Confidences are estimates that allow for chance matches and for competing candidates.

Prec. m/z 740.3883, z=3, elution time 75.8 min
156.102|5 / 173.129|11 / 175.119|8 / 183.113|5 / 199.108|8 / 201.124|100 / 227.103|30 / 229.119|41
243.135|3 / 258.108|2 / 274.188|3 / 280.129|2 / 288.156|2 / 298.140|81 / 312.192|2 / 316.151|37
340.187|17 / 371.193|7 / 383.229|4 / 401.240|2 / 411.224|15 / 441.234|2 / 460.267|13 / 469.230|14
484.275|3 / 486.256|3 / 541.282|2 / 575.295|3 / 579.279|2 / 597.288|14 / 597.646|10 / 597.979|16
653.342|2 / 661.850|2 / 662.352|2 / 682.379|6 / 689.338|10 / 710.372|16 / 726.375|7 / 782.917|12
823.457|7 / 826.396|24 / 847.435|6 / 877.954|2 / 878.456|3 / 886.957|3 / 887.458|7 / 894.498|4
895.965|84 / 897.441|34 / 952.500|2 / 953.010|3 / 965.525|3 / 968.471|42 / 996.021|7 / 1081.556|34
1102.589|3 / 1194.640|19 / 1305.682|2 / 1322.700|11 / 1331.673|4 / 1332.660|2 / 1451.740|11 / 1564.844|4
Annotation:
- y1, 175.119
- internal PE-28, 199.108
- a2, 201.124
- internal PE, 227.103
- b2, 229.119
- internal EI, 243.135
- internal EQ, 258.108
- y2, 274.188
- b3-18, 298.140
- b3, 316.151
- internal IPE, 340.187
- internal IEQ, 371.193
- b4-18, 411.224
- y3, 460.267
- internal PEIE, 469.230
- internal IEQL, 484.275
- y9^2+, 541.282
- y4, 575.295
- internal PEIEQ, 597.288
- y11-17^2+, 653.342
- y11^2+, 661.850
- y11^2+ iso1, 662.352
- y5, 689.338
- internal PEIEQL, 710.372
- y12^2+, 726.375
- y13^2+, 782.917
- y6, 826.396
- y14^2+, 847.435
- y15-18^2+, 886.957
- y15-17^2+, 887.458
- y15^2+, 895.965
- y16^2+, 952.500
- y16^2+ iso1, 953.010
- y8, 968.471
- y17^2+, 996.021
- y9, 1081.556
- y10, 1194.640
- y12, 1451.740
Match: DISIPEIEQLLAAHNDWVR [99%]
Elemental formula: C99H155N27O31
Precursor mass error: +2.2 ppm
Explained intensity: 82%
Bond coverage: 16 of 18
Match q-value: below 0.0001

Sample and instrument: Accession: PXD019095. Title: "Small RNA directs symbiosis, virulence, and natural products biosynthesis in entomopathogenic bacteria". Sampled organism(s): Photorhabdus laumondii. The protein sample was treated with trypsin for digestion. Data acquired on Q Exactive.